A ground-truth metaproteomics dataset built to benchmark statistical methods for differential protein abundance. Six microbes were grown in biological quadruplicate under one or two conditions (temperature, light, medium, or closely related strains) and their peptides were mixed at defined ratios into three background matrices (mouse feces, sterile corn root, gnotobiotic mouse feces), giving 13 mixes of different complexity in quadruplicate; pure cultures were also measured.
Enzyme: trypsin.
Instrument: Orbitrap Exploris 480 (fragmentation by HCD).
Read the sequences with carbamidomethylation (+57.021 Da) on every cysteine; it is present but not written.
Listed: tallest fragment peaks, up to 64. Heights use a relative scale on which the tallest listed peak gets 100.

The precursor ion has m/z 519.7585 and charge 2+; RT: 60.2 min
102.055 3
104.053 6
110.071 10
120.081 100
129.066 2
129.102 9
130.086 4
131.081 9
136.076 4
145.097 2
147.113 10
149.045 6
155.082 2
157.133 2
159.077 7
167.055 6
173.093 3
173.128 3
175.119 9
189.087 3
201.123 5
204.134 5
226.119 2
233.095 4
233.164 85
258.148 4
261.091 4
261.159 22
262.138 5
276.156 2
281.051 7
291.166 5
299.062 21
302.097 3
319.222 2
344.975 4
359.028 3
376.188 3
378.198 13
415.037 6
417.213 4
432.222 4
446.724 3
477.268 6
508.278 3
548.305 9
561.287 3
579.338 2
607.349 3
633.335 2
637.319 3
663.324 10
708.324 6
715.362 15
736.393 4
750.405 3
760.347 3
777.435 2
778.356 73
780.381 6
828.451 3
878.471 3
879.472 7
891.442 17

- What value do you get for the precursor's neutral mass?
  1037.502 Da, from (m/z − 1.00728) × 2.

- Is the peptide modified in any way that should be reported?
  No reportable modification.

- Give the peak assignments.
  120.081: Imm-F; 129.102: y1-H2O; 130.086: y1-NH3; 147.113: y1; 204.134: y2; 233.164: a2; 261.159: b2; 291.166: y3; 302.097: internal DDA; 376.188: b3; 378.198: y4; 477.268: y5; 548.305: y6; 663.324: y7; 760.347: y8-H2O; 778.356: y8; 891.442: y9

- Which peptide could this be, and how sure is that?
  #1 FLDDAVSSGK: very strong, 99%

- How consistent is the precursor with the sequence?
  By calculation the m/z is 519.7587, which means an error of -0.5 ppm.